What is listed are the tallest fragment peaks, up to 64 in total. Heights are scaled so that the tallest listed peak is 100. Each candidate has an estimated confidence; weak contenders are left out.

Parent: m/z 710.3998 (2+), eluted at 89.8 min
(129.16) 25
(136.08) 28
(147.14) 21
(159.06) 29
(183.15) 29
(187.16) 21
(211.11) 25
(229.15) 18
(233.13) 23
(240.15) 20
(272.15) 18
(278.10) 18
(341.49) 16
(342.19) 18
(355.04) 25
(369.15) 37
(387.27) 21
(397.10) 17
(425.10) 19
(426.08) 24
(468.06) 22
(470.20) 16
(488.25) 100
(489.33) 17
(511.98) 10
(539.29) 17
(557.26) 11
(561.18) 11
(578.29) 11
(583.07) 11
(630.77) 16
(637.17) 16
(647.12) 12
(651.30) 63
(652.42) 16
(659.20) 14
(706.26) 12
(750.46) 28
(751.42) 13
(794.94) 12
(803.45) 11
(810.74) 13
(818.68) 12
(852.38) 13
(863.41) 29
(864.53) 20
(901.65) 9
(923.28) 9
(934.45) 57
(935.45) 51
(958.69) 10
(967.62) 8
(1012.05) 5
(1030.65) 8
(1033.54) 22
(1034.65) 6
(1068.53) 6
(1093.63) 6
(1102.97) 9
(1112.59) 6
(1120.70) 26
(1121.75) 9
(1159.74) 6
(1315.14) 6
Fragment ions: {"147.14": "y1", "278.10": "y2", "488.25": "y4", "651.30": "y5", "750.46": "y6", "863.41": "y7", "934.45": "y8", "1033.54": "y9", "1120.70": "y10", "187.16": "b2", "387.27": "b4", "557.26": "b6", "129.16": "y1-18", "470.20": "y4-18", "369.15": "b4-18", "539.29": "b6-18", "159.06": "a2", "272.15": "a3", "468.06": "y8(2+) or b5-18", "136.08": "imm Y", "489.33": "y4 M+1", "864.53": "y7 M+1", "1034.65": "y9 M+1", "1121.75": "y10 M+1"}
Possible identities:
1) ADLSVAIVYPLMK	0.99
Mods: none | Chemical formula: C66H110N14O18S | Theoretical neutral mass: 1418.7843 Da | Share of listed intensity explained: 53% | Cleavages seen: 10 of 12

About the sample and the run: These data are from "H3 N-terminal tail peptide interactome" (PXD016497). Sample species: Xenopus laevis. Sample conditions: material: egg extract; extract: biotinylated H3.3 N-terminal tail peptide pull-down, streptavidin beads. Cleavage enzyme: trypsin. Measured on Orbitrap Fusion (HCD). Fragment m/z values are accurate only to about 0.5.